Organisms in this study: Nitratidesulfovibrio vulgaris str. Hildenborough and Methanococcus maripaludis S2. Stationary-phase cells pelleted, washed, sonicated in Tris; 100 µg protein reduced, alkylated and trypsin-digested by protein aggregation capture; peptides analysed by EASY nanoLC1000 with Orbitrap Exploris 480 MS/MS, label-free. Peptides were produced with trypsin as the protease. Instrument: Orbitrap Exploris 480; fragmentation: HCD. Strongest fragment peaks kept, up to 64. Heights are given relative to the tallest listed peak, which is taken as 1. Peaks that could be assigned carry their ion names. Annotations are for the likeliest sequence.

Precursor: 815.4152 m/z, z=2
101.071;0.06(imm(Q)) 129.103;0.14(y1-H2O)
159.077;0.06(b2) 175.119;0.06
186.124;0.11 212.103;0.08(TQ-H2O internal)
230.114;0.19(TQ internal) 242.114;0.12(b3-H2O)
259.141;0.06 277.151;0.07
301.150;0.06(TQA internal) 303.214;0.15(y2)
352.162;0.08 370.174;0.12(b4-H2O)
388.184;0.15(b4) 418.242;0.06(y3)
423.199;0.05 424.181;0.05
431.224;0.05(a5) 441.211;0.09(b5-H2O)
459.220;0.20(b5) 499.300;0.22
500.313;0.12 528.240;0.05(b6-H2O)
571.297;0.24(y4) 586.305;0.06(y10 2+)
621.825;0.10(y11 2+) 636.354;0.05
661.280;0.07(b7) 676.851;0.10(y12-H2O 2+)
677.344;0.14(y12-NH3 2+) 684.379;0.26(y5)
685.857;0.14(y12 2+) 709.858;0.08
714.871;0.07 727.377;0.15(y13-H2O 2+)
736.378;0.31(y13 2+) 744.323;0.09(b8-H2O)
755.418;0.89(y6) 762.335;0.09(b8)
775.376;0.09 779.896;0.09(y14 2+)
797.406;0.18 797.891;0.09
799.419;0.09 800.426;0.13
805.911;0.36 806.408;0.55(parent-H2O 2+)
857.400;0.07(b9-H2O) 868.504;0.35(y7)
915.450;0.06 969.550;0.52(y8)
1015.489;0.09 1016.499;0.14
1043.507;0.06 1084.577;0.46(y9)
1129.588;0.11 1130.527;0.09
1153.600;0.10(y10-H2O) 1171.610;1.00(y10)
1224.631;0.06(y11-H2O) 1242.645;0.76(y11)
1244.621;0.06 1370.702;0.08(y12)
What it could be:
#1 ASTQASDTIALH(ox)DRK (90%)
Modified residues: oxidation on H12 | Backbone bonds with an ion: 13 of 14 | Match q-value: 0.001 | Order not fixed by the main ion series: R14-K15